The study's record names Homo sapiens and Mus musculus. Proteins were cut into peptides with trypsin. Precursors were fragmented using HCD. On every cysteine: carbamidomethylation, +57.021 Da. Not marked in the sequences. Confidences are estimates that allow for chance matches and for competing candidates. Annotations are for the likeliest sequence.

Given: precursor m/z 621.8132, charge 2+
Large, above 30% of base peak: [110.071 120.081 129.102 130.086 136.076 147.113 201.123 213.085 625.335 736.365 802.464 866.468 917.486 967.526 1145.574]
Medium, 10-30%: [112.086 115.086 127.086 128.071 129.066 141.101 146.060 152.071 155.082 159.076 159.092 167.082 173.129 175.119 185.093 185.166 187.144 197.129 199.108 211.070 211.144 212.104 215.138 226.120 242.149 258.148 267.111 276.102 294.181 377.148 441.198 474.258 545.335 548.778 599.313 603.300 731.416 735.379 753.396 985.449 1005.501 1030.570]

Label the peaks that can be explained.
- y5, 625.335
- y1-H2O, 129.102
- imm. F, 120.081
- y1, 147.113
- y6-NH3, 736.365
- y8, 967.526
- y1-NH3, 130.086
- y6, 753.396
- y9-H2O^2, 548.778
- b2, 129.066
- y2, 294.181
- y6-H2O, 735.379
- b3-CH4SO, 212.104
- b3, 276.102
- b4, 377.148

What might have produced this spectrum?
* GAM[+15.9949]TLQPFSFK 0.99

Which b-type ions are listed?
b2, b3 and b4.

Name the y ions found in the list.
y1, y2, y5, y6 and y8.